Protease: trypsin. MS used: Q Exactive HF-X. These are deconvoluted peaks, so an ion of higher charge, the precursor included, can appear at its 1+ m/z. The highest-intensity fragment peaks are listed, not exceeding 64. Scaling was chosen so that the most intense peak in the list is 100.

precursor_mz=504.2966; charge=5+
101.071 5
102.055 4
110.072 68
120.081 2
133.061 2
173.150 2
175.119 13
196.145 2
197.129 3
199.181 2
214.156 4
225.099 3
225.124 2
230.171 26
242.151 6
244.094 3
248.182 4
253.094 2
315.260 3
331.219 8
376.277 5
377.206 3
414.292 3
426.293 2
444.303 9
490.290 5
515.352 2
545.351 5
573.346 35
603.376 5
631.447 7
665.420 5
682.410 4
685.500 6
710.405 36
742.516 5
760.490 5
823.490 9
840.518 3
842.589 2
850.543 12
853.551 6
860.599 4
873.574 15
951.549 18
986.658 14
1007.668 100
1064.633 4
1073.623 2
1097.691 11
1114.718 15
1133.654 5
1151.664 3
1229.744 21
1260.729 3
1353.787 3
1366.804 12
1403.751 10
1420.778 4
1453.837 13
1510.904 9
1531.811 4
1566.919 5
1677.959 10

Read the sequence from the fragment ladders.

Since the precursor at m/z 504.2966 has charge 5+, its neutral mass is 2516.447 Da.

Reading the y ions from the C-terminus, with water plus a proton (19.018) as the start:
y1 175.119: +156.101 = R
y3 631.447: +456.328 = tentatively K(+229.16) + V, order unknown
y4 760.490: +129.043 = E
y5 873.574: +113.084 = L/I
y6 986.658: +113.084 = L/I
y7 1114.718: +128.060 = Q
y8 1229.744: +115.026 = D
y9 1366.804: +137.060 = H
y10 1453.837: +87.033 = S
y11 1566.919: +113.082 = L/I
What remains between the final y ion and the whole peptide (MH+)? 950.53 = residues not identified by this step

b-ion series, N-terminus onward, starting at 1.007 (a proton):
b1 331.219: +330.212 = T with the terminal +229.16
b2 444.303: +113.084 = L/I
b3 573.346: +129.043 = E
b4 710.405: +137.059 = H
b5 823.490: +113.085 = L/I
b6 951.549: +128.059 = Q
b7 1064.633: +113.084 = L/I
b8 1151.664: +87.031 = S
b10 1403.751: +252.087 = tentatively D + H, order unknown
b11 1531.811: +128.060 = Q

Result: (tmt)-TLEHLQLSHDQLLE[456.328 Da]R, incomplete where a mass is shown. L = Leu or Ile.

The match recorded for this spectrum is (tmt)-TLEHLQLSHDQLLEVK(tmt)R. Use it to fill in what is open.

456.328 Da is VK(tmt), whose residues add up to 456.326.
The peptide's calculated mass is 2516.448 Da.

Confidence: high
Fragment annotation:
175.119: y1
631.447: y3
760.490: y4
873.574: y5
986.658: y6
1114.718: y7
1229.744: y8
1366.804: y9
1453.837: y10
1566.919: y11
331.219: b1
444.303: b2
573.346: b3
710.405: b4
823.490: b5
951.549: b6
1064.633: b7
1151.664: b8
1403.751: b10
1531.811: b11
515.352: y2-17
1097.691: y7-17
1677.959: y12-17
426.293: b2-18
1133.654: b8-18
545.351: a3
682.410: a4
214.156: int LQ-28
225.099: int SH
242.151: int LQ
244.094: int DQ
253.094: int HD
101.071: imm. Q
102.055: imm. E
110.072: imm. H
230.171: intact tag